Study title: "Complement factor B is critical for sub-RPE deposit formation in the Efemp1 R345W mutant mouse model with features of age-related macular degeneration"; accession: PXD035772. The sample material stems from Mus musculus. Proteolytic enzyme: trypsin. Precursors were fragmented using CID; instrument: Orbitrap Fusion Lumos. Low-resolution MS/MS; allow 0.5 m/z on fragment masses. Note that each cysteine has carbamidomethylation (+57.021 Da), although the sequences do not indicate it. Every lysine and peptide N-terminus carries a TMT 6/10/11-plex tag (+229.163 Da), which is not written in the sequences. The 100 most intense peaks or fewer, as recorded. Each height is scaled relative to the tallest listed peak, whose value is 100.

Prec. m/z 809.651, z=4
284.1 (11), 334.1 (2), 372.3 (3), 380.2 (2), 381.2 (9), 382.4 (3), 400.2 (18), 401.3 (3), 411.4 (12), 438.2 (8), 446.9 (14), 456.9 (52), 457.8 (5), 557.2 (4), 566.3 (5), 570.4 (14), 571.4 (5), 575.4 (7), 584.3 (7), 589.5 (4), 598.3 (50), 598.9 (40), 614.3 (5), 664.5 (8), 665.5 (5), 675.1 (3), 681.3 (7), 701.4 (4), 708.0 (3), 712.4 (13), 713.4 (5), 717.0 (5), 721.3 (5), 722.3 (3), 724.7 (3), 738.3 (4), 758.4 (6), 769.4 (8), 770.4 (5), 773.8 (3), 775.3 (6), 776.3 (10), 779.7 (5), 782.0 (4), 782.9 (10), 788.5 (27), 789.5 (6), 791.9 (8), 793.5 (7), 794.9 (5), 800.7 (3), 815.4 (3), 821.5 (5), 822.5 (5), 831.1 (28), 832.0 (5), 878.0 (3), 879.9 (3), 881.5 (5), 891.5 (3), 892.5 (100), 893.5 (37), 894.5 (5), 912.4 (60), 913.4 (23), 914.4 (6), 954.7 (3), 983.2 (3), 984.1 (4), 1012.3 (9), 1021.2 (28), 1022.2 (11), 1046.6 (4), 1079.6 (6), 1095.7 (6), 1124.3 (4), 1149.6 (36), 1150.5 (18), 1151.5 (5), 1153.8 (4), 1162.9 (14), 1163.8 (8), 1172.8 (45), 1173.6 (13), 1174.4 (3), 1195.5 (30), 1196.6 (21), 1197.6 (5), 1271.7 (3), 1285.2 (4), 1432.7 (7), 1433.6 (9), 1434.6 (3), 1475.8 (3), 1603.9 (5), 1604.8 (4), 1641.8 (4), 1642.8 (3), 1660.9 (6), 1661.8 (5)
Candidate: GLP[+15.9949]GPPGAPGPQGFQGPPGEPGEPGGSGPMGPR
Confidence: moderate
Alternatives: none close
Precursor neutral mass: 3234.575 Da
Fragment matches: 892.5 is b8 | 912.4 is y10 | 456.9 is y10++ | 598.3 is y13++ | 1172.8 is y25++ | 893.5 is b8 iso1 | 1195.5 is y13 | 1021.2 is b20++ | 831.1 is b16++ | 788.5 is y17++ | 913.4 is y10 iso1 | 1196.6 is y13 iso1 | 400.2 is b2 | 570.4 is b4 | 446.9 is b8++ | 1162.9 is b23++ | 411.4 is b7++ | 1012.3 is b20-H2O++ | 1660.9 is b16 | 758.4 is y8 | 1095.7 is y23++ | 1603.9 is b15 | 1661.8 is b16 iso1 | 821.5 is b7 | 614.3 is y6 | 571.4 is b4 iso1 | 1604.8 is b15 iso1 | 701.4 is y7 | 1285.2 is y28++ | 1046.6 is b10 | 557.2 is y5 | 815.4 is y9 | 1475.8 is b14 | 1271.7 is b12 | 372.3 is a2 | 401.3 is b2 iso1